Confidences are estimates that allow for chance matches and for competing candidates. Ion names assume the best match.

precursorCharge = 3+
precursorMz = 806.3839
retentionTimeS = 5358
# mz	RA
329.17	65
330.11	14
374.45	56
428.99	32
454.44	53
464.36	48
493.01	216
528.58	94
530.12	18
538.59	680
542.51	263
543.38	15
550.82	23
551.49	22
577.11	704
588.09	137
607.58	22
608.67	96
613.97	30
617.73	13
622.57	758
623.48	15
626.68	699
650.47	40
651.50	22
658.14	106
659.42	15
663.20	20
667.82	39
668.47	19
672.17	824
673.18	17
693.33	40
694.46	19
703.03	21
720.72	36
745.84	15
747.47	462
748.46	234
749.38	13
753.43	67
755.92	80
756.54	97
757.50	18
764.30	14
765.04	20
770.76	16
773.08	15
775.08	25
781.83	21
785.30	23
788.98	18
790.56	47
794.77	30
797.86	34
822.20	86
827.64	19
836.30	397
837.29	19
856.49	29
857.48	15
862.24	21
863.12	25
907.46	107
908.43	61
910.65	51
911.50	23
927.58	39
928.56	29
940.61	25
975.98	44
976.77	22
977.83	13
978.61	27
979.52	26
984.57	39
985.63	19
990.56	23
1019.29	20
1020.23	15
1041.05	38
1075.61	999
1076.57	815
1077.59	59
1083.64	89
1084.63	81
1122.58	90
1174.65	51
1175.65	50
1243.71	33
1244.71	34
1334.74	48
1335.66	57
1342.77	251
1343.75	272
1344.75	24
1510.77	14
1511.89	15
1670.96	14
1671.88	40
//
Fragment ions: 374.45 y6 2+, 428.99 b4 2+, 454.44 y7 2+, 464.36 b5 2+, 493.01 b6 2+, 538.59 y9 2+, 542.51 b7 2+, 588.09 y10 2+, 622.57 b8 2+, 650.47 y5, 651.50 y5 13C, 667.82 y11 2+, 672.17 b9 2+, 693.33 b3, 694.46 b3 13C, 747.47 y6, 748.46 y6 13C, 755.92 b11 2+, 836.30 b12 2+, 856.49 b4, 857.48 b4 13C, 863.12 y15 2+, 907.46 y7, 908.43 y7 13C, 927.58 b5, 928.56 b5 13C, 978.61 y8, 984.57 b6, 985.63 b6 13C, 1075.61 y9, 1076.57 y9 13C, 1083.64 b7, 1174.65 y10, 1243.71 b8, 1334.74 y11, 1342.77 b9, 1510.77 b11, 1511.89 b11 13C
Likeliest peptide: (tmt)-HYYYAGVC(cam)VPAC(cam)PPNTYR
P(correct): 99%
Modifications: a TMT 6/10/11-plex tag on the N-terminus, carbamidomethylation on C8 and carbamidomethylation on C12
Calculated monoisotopic mass: 2416.1295 Da
Precursor mass error: +0.1 ppm
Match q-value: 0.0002
Organism: Homo sapiens
Measured neutral mass: 2416.130 Da

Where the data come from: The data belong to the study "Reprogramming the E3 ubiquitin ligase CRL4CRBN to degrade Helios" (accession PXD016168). Species of origin: Homo sapiens. Experimental condition: run type: fraction series; strain: Jurkat; material: cells; health: T-cell acute lymphoblastic leukemia cell line; time: 4 hours; tmt channels: vehicle (DMSO) x3, ALV1 1 µM, ALV2 1 µM; fraction: 18. Protein digestion was performed with trypsin. The peptide ions were fragmented by CID; the mass spectrometer was Orbitrap Fusion Lumos. Fragment tolerance: 0.5 m/z.